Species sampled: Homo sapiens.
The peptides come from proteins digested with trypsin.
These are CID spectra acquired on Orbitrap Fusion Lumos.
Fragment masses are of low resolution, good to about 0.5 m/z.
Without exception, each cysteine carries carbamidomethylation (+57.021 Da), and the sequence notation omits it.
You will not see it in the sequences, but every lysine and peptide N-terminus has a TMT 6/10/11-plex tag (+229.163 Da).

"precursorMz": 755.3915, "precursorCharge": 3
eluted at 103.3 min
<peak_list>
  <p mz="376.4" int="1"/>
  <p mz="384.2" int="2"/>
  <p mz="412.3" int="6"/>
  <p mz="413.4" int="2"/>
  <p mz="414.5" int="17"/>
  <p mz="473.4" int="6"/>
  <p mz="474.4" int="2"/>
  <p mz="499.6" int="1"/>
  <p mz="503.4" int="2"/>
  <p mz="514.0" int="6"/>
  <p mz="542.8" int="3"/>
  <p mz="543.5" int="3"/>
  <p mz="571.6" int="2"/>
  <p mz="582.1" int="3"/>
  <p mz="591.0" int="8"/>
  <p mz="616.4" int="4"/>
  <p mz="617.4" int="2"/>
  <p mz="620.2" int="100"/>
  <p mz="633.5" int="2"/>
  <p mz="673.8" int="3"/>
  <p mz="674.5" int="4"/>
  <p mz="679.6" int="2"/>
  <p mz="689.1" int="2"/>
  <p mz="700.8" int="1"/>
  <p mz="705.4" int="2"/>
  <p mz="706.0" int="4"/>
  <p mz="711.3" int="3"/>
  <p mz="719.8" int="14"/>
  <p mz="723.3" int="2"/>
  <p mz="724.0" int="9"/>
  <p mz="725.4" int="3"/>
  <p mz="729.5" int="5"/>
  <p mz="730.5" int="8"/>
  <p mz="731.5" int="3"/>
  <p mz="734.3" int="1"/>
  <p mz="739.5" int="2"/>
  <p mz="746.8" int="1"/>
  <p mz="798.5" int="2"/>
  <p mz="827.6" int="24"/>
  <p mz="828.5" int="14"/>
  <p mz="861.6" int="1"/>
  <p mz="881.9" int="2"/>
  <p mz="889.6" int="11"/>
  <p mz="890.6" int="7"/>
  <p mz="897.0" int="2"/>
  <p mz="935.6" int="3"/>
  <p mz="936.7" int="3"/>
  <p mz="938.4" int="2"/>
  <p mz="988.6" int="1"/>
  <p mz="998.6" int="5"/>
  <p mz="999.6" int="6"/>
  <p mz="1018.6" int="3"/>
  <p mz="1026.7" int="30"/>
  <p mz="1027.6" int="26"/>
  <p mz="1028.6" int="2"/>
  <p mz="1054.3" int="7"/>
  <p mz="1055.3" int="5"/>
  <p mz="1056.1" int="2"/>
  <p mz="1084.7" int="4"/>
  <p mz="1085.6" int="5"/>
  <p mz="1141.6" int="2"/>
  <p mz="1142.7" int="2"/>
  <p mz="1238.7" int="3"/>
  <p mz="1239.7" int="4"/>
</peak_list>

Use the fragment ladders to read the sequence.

From precursor m/z 755.3915 and charge 3+, the neutral mass comes to 2263.153 Da.

y series read C-terminus first; origin at water plus a proton (19.018):
y1 376.4: +357.4 = K(+229.16)
y2 473.4: +97.0 = P
y3 633.5: +160.1 = C(+57.02)
y4 730.5: +97.0 = P
y5 827.6: +97.1 = P
y7 1084.7: +257.1 = tentatively A + W, or C(+57.02) + P, or E + Q, or R + T, order unknown
y8 1141.6: +56.9 = G
y9 1238.7: +97.1 = P
Delta (MH+ - last y): 1025.5 = an unresolved gap

b series, reading in from the N-terminus, initial value a proton (1.007):
b2 503.4: +502.4 = tentatively C(+57.02) + L/I, or S + W, after taking off the terminal +229.16, order unknown
b4 729.5: +226.1 = tentatively E + P, or L/I + L/I, order unknown
b5 889.6: +160.1 = C(+57.02)
b6 1026.7: +137.1 = H

Combined: {502.4}{226.1}CHPG{257.1}PPCPK. These steps give only the mass of each gap.

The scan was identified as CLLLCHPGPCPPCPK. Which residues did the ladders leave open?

502.4 = (+229.16)-C(+57.02)L (calculated 502.278)
226.1 = LL (calculated 226.168)
257.1 = PC(+57.02) (calculated 257.083)
Peptide mass: 2263.150 Da (calculated).

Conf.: 99%
Peak assignments: y1 = 376.4, y5^2+ = 414.5, y2 = 473.4, y2 isotope = 474.4, b2 = 503.4, y7^2+ = 542.8, y8^2+ = 571.6, b8^2+ = 591.0, y9^2+ = 620.2, y3 = 633.5, b10^2+ = 719.8, b4 = 729.5, y4 = 730.5, y4 isotope = 731.5, y5 = 827.6, y5 isotope = 828.5, b5 = 889.6, b5 isotope = 890.6, a6 = 998.6, b6 = 1026.7, y7 = 1084.7, y8 = 1141.6, y9 = 1238.7